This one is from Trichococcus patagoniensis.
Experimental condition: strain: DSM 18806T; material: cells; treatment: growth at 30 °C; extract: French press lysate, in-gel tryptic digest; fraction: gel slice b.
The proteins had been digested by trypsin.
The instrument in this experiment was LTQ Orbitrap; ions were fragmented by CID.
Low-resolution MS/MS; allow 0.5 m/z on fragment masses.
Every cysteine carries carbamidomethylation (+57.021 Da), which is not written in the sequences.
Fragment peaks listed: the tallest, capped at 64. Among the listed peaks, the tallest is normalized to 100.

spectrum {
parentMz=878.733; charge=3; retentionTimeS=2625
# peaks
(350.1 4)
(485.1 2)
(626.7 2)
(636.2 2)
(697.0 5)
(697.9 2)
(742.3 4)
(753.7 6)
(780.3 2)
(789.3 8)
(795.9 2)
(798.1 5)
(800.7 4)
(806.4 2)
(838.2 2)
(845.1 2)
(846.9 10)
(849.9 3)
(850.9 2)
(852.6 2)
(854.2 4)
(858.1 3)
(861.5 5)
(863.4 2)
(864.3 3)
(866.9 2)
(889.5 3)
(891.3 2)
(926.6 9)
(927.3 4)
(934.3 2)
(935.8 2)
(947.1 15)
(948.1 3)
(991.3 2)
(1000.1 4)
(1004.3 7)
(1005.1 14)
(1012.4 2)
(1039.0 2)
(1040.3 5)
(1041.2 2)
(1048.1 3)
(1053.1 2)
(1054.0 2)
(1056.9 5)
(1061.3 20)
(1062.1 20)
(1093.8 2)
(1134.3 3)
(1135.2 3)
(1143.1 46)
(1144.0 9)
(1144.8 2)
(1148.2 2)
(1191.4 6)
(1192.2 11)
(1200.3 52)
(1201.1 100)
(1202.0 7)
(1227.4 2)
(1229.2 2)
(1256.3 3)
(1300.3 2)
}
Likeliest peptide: SFDYNDDSLALHTDLYQINMMK
Chance of being right: 0.99
Mods: none | Formula: C115H172N28O39S2 | Cleavages seen: 10 of 21 | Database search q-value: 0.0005 | From protein: Nicotinate phosphoribosyltransferase (C8U37_106171, A0A2T5IMK1) | Location: 2-23 | Organism: Trichococcus patagoniensis | Precursor neutral mass: 2633.177 Da | Order taken from the database: S1-F2, S8-A10, L11-L15, I18-K22
Assigned peaks: 636.2 (y5), 753.7 (y12²⁺), 889.5 (y15²⁺), 947.1 (y16²⁺), 1004.3 (y17²⁺), 1061.3 (y18²⁺), 1143.1 (y19²⁺), 1200.3 (y20²⁺), 350.1 (b3), 742.3 (b6), 854.2 (b15²⁺), 935.8 (b16²⁺), 1000.1 (b17²⁺)